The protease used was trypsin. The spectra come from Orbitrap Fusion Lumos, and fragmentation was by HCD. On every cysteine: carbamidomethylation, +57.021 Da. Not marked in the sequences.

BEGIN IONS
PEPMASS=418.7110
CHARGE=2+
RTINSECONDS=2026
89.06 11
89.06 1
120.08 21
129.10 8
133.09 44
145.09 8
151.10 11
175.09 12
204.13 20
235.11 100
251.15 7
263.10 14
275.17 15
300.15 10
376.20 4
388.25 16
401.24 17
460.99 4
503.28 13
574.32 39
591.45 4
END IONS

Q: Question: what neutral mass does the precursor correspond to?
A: From (m/z − 1.00728) × 2 we get 835.407 Da.

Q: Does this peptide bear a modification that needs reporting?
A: No modification to report.

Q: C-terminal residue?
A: Lysine, symbol K.

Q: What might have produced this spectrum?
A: DFADLQK
Est. probability: 0.98

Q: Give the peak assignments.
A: imm(F) = 120.08 | y1-H2O = 129.10 | a2 = 235.11 | b2 = 263.10 | y2 = 275.17 | int. ADL = 300.15 | y3 = 388.25 | y4 = 503.28 | y5 = 574.32

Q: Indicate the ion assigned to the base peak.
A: Ion a2 is the peak at m/z 235.11: the first 2 residues (DF), charge 1+, minus CO.

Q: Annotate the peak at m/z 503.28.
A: The annotation at m/z 503.28 is y4, which stands for the last 4 residues (DLQK), charge 1+.

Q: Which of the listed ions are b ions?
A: b2.